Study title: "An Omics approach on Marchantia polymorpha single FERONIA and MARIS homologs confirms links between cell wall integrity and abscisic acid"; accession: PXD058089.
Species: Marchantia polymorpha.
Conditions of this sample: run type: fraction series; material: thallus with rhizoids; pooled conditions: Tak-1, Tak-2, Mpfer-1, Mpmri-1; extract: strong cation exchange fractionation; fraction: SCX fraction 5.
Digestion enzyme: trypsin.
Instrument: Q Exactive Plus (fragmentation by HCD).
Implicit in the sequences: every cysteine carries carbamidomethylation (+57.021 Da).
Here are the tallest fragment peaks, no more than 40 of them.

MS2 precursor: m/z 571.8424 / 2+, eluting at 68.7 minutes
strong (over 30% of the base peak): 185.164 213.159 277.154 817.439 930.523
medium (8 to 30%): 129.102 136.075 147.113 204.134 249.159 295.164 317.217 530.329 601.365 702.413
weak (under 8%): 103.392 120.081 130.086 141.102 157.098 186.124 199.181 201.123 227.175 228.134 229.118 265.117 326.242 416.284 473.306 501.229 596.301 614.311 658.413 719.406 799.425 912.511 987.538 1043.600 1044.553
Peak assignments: {"147.113": "y1 +K", "204.134": "y2 +G", "317.217": "y3 +L", "416.284": "y4 +V", "473.306": "y5 +G", "530.329": "y6 +G", "601.365": "y7 +A", "702.413": "y8 +T", "817.439": "y9 +D", "930.523": "y10 +I", "1043.600": "y11 +I", "213.159": "b2 +VI", "326.242": "b3 +I", "129.102": "y1-H2O", "130.086": "y1-NH3", "186.124": "y2-H2O", "799.425": "y9-H2O", "912.511": "y10-H2O", "185.164": "a2", "157.098": "int. GV", "199.181": "int. II-CO", "201.123": "int. ID-CO", "227.175": "int. II", "229.118": "int. ID"}
Shortlist:
  VIIDTAGGVLGK (very strong, 99%)
Modifications: none; Formula: C51H91N13O16; Matched intensity: 77%; Backbone bonds with an ion: 11 of 11; Order taken from the database: none